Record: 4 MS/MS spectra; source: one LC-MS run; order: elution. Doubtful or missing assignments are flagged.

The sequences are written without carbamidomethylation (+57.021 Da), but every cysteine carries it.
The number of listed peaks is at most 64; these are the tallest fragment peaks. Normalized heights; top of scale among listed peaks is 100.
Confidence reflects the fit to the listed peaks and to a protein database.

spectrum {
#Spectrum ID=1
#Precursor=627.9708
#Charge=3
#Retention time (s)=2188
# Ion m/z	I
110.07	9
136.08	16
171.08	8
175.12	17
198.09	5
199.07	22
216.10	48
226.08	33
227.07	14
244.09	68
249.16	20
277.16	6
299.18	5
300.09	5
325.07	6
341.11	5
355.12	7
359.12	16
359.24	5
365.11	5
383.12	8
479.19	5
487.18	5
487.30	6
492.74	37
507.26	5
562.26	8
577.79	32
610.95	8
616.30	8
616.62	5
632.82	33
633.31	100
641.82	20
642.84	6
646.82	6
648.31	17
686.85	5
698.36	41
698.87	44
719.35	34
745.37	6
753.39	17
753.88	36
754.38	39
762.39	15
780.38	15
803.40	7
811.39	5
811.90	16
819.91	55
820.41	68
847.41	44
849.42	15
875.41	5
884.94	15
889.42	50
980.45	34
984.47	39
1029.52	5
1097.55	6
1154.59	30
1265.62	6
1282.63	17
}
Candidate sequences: {"NEDQIQGLHQACQ[+0.9840]LAR": 0.98}
Modified residues: deamidation on Q13
Chemical formula: C76H124N26O28S
Cleavages seen: 12 of 15
Residues whose order the peaks leave open: N1-E2, C12-Q13, L14-A15
Assignments: Imm-H at 110.07, y1 at 175.12, a2 at 216.10, b2-H2O at 226.08, b2-NH3 at 227.07, b2 at 244.09, internal IQG at 299.18, b3-H2O at 341.11, b3 at 359.12, y3 at 359.24, b4 at 487.18, y8 2+ at 492.74, y10 2+ at 577.79, y11-NH3 2+ at 633.31, y11 2+ at 641.82, y5 at 648.31, y12 2+ at 698.36, y12 2+ 13C at 698.87, y6 at 719.35, y13-NH3 2+ at 753.88, y13-NH3 2+ 13C at 754.38, y13 2+ at 762.39, y14-NH3 2+ at 811.39, y14 2+ at 819.91, y14 2+ 13C at 820.41, y7 at 847.41, y8 at 984.47, y9 at 1097.55, y10 at 1154.59, y11-NH3 at 1265.62, y11 at 1282.63

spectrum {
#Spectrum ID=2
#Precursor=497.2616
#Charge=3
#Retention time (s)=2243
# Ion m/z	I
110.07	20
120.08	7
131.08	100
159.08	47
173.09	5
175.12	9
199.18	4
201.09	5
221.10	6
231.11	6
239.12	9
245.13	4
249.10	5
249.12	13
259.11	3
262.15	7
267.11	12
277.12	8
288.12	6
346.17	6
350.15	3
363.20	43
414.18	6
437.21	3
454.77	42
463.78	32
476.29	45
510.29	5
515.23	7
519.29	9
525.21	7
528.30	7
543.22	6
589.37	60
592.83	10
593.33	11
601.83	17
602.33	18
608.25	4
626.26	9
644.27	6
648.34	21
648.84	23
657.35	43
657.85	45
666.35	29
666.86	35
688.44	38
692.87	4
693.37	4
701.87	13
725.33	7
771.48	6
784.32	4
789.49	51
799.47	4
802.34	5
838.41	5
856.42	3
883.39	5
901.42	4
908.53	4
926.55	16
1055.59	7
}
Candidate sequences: {"SAQ[+0.9840]FEHTVLITSR": 0.99}
Modified residues: deamidation on Q3
Chemical formula: C65H104N18O22
Cleavages seen: 12 of 12
Residues whose order the peaks leave open: none
Assignments: Imm-H at 110.07, Imm-F at 120.08, a2 at 131.08, b2 at 159.08, internal AQ[+0.9840]-CO at 173.09, y1 at 175.12, internal AQ[+0.9840] at 201.09, internal HT-H2O at 221.10, internal HT at 239.12, y2-NH3 at 245.13, internal EH-H2O at 249.10, internal Q[+0.9840]F-CO at 249.12, y2 at 262.15, internal EH at 267.11, internal Q[+0.9840]F at 277.12, b3 at 288.12, y3-NH3 at 346.17, y3 at 363.20, internal FEH at 414.18, y8-H2O 2+ at 454.77, y8 2+ at 463.78, y4 at 476.29, internal FEHT at 515.23, y9-H2O 2+ at 519.29, y9 2+ at 528.30, internal Q[+0.9840]FEH at 543.22, y5 at 589.37, y10-H2O 2+ at 592.83, y10-H2O 2+ 13C at 593.33, y10 2+ at 601.83, y10 2+ 13C at 602.33, y11-H2O 2+ at 657.35, y11-H2O 2+ 13C at 657.85, y11 2+ at 666.35, y11 2+ 13C at 666.86, y6 at 688.44, y12-H2O 2+ at 692.87, y12-H2O 2+ 13C at 693.37, y12 2+ at 701.87, y7-H2O at 771.48, y7 at 789.49, b7 at 802.34, b8-H2O at 883.39, b8 at 901.42, y8-H2O at 908.53, y8 at 926.55, y9 at 1055.59

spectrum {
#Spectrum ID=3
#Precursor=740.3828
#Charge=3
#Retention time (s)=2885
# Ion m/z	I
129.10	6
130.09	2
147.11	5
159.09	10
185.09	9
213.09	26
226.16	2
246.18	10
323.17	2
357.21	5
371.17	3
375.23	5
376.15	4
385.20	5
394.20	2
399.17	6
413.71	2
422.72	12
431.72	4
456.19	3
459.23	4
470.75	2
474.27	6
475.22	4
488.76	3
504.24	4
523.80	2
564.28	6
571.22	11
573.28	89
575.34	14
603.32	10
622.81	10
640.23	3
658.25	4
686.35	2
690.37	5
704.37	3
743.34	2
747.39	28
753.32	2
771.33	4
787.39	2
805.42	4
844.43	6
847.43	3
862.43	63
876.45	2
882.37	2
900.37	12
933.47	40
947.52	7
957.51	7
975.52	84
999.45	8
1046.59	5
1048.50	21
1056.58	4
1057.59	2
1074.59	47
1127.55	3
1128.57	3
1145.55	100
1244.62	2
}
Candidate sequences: {"KPDYVTTGIVPDWGDSIEVK": 0.99}
Modified residues: none
Chemical formula: C101H155N23O33
Cleavages seen: 16 of 19
Residues whose order the peaks leave open: K1-P2, D3-Y4, S16-I17
Assignments: y1-H2O at 129.10, y1-NH3 at 130.09, y1 at 147.11, Imm-W at 159.09, internal PD-CO at 185.09, internal PD at 213.09, b2 at 226.16, y2 at 246.18, b3-H2O at 323.17, y3-H2O at 357.21, y3 at 375.23, internal PDY at 376.15, b7-H2O 2+ at 394.20, internal PDW at 399.17, b8-H2O 2+ at 422.72, b8 2+ at 431.72, internal PDWG at 456.19, internal PDYV at 475.22, b4 at 504.24, y10-H2O 2+ at 564.28, internal PDWGD at 571.22, y10 2+ at 573.28, y5 at 575.34, b5 at 603.32, y11 2+ at 622.81, internal PDWGDS at 658.25, b6-H2O at 686.35, y6 at 690.37, b6 at 704.37, y7 at 747.39, b7 at 805.42, b8-H2O at 844.43, b8 at 862.43, y8 at 933.47, a9 at 947.52, b9-H2O at 957.51, b9 at 975.52, a10 at 1046.59, y9 at 1048.50, b10-H2O at 1056.58, b10 at 1074.59, y10-H2O at 1127.55, y10 at 1145.55, y11 at 1244.62

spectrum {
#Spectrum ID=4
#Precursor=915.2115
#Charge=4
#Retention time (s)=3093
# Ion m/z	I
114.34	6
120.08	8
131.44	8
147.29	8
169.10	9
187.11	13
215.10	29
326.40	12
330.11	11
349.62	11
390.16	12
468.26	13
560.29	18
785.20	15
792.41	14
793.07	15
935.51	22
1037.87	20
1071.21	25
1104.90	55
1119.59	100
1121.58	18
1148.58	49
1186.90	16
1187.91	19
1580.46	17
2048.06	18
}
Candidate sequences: {"VDMTTEEIDALVHREIISHNAYPSPLGYGGFPK selected as M+1": 0.55}
Assignments: Imm-F at 120.08, a2 at 187.11, b2 at 215.10, y9 2+ at 468.26, y11 2+ at 560.29, b21 3+ at 792.41, y9 at 935.51, y11 at 1119.59

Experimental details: organism=Homo sapiens. Peptides were generated by digestion with trypsin. These are HCD spectra.